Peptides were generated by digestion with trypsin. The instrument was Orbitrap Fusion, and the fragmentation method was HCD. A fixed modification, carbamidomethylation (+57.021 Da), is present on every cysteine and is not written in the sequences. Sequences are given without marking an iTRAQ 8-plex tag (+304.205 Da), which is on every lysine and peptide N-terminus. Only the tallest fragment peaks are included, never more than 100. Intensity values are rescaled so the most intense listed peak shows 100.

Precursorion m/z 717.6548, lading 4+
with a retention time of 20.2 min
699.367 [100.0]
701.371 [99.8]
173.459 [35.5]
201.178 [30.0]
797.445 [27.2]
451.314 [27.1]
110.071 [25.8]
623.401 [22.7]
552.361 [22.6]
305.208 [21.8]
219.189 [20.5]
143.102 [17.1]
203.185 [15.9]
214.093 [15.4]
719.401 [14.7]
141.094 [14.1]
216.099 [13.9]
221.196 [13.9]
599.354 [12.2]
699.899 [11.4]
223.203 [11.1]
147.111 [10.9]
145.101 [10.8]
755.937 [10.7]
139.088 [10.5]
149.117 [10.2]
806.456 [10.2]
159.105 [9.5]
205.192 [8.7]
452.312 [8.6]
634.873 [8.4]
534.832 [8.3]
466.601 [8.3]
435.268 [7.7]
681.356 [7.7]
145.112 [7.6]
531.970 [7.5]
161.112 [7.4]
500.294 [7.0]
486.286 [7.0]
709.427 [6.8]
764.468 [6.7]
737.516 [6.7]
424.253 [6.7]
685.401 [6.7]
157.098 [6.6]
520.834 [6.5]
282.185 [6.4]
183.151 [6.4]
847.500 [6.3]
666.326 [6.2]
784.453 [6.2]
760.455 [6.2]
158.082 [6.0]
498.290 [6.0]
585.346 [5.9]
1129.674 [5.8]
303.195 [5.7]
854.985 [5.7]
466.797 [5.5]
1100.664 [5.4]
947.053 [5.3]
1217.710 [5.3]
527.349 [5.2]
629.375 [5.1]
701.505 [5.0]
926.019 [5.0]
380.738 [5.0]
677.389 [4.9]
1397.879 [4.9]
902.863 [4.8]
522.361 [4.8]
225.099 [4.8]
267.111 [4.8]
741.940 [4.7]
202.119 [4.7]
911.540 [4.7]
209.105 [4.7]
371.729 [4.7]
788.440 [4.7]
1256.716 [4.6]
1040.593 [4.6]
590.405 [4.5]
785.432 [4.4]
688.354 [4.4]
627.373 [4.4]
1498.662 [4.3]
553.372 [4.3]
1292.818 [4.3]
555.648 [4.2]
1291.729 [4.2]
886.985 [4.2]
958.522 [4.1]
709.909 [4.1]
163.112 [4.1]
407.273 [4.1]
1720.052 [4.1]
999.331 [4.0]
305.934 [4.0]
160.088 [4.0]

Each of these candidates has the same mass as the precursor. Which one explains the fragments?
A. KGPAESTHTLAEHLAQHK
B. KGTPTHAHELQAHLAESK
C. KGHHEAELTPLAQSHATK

The answer is C. Matched b and y ions stand at 3 for A, 4 for B and 18 for C.

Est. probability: 99%
Peak identities: [(451.314, "y1"), (552.361, "y2"), (623.401, "y3"), (760.455, "y4"), (380.738, "y4²⁺"), (847.500, "y5"), (424.253, "y5²⁺"), (1256.716, "y9"), (737.516, "b1"), (534.832, "b4²⁺"), (599.354, "b5²⁺"), (634.873, "b6²⁺"), (466.601, "b7³⁺"), (755.937, "b8²⁺"), (806.456, "b9²⁺"), (854.985, "b10²⁺"), (911.540, "b11²⁺"), (947.053, "b12²⁺"), (303.195, "y3-H2O²⁺"), (371.729, "y4-H2O²⁺"), (958.522, "y6-NH3"), (797.445, "b9-H2O²⁺"), (110.071, "immonium H")]